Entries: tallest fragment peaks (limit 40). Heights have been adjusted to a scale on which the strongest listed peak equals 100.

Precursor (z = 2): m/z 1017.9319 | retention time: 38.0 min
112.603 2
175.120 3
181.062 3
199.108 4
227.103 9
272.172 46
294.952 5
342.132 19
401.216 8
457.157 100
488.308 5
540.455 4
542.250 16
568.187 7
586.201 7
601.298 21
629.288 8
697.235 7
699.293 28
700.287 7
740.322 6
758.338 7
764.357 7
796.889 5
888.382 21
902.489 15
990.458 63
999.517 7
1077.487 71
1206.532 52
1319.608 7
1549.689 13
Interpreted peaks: y1 = 175.120 | y2 = 272.172 | y3 = 401.216 | y5 = 601.298 | y6 = 764.357 | y8 = 990.458 | y9 = 1077.487 | y10 = 1206.532 | y11 = 1319.608 | y13 = 1549.689 | y15 2+ = 888.382 | internal EP-CO = 199.108 | internal EP = 227.103 | internal PED = 342.132 | internal PEDD = 457.157
Proposed sequence: [+43.0058]-SEPEDDIESPEYAEEPR, 99%
Mods: carbamylation on the N-terminus
Formula: C84H123N21O38
Precursor error: +7.6 ppm
Matched intensity: 76%
Cleavages seen: 11 of 16
Protein: NHS-like protein 2 (NHSL2, Q5HYW2)
Residues: 839-855
Protein's organism: Homo sapiens
Neutral mass: 2033.849 Da
Residues whose order the peaks leave open: S1-E2, P3-E4, P10-E11, A13-E14

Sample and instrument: This one is from Homo sapiens. Protease used: trypsin. Frag. method: HCD.